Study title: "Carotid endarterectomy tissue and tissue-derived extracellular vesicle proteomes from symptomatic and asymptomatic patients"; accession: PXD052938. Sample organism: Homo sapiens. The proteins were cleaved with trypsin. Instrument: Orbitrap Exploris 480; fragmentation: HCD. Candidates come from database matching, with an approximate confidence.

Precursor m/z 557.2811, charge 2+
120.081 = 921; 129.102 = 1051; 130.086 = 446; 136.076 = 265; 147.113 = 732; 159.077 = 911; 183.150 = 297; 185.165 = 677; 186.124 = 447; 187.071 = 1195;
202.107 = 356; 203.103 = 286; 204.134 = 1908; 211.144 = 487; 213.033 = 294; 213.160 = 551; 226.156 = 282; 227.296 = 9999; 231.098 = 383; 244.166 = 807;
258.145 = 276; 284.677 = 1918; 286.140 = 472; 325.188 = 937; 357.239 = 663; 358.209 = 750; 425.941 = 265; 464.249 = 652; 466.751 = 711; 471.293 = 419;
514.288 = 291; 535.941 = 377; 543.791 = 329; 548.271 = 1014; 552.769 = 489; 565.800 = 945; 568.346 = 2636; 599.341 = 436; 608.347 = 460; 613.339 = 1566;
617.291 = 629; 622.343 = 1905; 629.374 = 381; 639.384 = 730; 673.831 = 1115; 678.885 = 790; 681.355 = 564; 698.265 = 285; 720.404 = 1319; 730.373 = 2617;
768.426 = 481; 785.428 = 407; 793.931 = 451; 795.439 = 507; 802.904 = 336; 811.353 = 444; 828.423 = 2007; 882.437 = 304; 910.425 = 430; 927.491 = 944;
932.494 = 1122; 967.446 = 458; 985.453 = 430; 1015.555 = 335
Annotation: 120.081 -> imm. F, 129.102 -> y1-H2O, 130.086 -> y1-NH3, 147.113 -> y1, 159.077 -> a2, 186.124 -> y2-H2O, 187.071 -> b2, 204.134 -> y2, 258.145 -> a3, 286.140 -> b3, 464.249 -> y8 2+, 548.271 -> parent-H2O 2+, 681.355 -> y6, 811.353 -> b7, 828.423 -> y7, 882.437 -> a8, 910.425 -> b8, 927.491 -> y8, 967.446 -> b9
Ranking: {"GEVFNELVGK and a sodium ion in place of a proton (+21.982 Da), position not fixed by the fragments": "90%"}
Protein: Integrin beta-1 (ITGB1, P05556)
Protein positions: 229-238
Taxon: Homo sapiens
Observed mass: 1112.548 Da